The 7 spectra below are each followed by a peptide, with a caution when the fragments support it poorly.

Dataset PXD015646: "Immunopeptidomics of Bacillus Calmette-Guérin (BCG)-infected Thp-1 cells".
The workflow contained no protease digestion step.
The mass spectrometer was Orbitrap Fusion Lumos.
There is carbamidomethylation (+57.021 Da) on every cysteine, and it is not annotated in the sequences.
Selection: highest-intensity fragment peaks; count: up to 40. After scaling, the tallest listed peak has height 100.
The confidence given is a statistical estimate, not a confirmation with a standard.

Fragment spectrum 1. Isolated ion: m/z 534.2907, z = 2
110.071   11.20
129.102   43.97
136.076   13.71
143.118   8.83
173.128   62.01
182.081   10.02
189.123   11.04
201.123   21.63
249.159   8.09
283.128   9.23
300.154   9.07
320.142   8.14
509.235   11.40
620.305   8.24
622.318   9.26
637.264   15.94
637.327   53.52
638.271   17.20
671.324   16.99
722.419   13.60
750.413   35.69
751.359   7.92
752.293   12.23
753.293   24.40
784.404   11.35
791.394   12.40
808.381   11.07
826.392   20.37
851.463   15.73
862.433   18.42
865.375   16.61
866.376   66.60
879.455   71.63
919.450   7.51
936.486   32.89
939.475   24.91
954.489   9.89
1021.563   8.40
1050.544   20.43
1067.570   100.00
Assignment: KLEEHLEGI, 0.99
Chemical formula: C47H78N12O16
Bond coverage: 5 of 8
Annotation:
110.071  Imm-H
189.123  y2
300.154  y3-H2O
509.235  internal LEEH
620.305  b5-NH3
637.327  b5
722.419  a6
750.413  b6
808.381  y7-H2O
826.392  y7
851.463  a7
862.433  b7-NH3
879.455  b7
919.450  b8-NH3
939.475  y8
1067.570  p

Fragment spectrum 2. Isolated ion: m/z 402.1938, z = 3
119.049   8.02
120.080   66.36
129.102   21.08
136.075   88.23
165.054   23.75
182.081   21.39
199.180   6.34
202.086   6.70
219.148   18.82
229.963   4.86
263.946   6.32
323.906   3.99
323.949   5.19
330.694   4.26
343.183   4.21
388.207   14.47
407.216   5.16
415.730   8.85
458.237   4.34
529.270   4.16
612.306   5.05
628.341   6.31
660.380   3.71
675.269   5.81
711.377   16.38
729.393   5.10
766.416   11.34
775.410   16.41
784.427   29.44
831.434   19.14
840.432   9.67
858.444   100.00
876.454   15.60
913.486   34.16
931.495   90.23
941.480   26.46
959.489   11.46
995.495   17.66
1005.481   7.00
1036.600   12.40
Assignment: FVRKEDM[+15.9949]TY, 0.90
Chemical formula: C53H81N13O17S
Bond coverage: 3 of 8
Annotation:
120.080  Imm-F
136.075  Imm-Y
182.081  y1
219.148  a2
330.694  b5(2+)
388.207  b6(2+)
529.270  internal RKED
660.380  b5
775.410  b6
858.444  b7-CH4SO
959.489  b8-CH4SO
1005.481  b8-H2O

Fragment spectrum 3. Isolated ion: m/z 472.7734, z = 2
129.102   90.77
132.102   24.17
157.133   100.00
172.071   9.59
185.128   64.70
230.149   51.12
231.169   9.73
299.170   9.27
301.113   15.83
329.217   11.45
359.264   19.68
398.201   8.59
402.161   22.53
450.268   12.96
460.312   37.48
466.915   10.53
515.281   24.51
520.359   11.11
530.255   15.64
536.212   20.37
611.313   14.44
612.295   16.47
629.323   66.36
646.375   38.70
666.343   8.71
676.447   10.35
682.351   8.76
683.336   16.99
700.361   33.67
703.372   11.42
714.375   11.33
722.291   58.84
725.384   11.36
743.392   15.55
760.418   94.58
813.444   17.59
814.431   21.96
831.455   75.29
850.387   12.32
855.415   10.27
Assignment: LANSDALKL, 0.70 or IAGGGEKVTL, 0.15 or something else, 0.15
Another sequence also explains some of the peaks.
Annotation, assuming the first:
132.102  y1
157.133  a2
185.128  b2
299.170  b3
646.375  y6
743.392  y7-NH3
760.418  y7
813.444  b8
814.431  y8-NH3
831.455  y8

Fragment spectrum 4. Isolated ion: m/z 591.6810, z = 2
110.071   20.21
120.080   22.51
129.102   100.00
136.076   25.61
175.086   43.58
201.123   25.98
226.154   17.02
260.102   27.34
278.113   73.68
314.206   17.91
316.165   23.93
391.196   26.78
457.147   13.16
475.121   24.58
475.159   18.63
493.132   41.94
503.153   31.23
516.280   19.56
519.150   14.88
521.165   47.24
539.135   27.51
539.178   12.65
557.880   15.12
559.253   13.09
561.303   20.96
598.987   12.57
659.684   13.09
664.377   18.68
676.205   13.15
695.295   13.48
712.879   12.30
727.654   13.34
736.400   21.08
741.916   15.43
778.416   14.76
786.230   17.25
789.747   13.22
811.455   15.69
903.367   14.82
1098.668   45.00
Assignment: no peptide assigned

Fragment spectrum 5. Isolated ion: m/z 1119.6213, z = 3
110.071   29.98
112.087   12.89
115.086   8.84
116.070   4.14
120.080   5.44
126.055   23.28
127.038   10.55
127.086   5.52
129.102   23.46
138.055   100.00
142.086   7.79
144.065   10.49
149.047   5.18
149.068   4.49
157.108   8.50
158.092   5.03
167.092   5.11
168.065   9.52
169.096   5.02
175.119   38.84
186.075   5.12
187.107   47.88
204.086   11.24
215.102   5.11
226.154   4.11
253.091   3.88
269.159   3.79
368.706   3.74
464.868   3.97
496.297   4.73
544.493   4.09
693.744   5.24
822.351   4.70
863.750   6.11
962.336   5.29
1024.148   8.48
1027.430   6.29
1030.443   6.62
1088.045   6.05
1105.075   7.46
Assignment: no reliable match

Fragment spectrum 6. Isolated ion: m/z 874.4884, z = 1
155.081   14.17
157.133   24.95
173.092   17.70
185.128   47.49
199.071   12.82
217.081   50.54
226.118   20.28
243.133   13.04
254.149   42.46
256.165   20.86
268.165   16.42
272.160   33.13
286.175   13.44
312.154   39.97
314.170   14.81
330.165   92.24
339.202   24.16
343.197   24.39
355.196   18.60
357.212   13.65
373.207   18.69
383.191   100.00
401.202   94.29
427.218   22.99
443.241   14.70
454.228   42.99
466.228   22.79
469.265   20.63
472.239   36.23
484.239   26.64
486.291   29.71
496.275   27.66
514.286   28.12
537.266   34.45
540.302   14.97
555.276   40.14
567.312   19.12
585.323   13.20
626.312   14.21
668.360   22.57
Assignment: TAIADITAV, 0.80 or ALATDITAV, 0.10
Another sequence also explains some of the peaks.
Annotation, assuming the first:
173.092  b2
272.160  y3-H2O
286.175  b3
339.202  b4-H2O
357.212  b4
454.228  b5-H2O
472.239  b5
567.312  b6-H2O
585.323  b6
668.360  b7-H2O

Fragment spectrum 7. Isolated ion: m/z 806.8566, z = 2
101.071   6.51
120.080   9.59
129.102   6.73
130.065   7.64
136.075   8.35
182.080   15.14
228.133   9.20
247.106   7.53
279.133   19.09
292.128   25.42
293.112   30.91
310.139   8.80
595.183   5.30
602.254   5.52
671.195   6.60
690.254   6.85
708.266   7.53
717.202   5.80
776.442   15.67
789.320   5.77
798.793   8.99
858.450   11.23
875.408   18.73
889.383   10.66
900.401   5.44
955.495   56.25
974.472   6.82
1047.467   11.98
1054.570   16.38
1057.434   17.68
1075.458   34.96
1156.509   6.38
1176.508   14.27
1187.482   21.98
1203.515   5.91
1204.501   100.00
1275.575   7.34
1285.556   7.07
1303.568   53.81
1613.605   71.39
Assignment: unassigned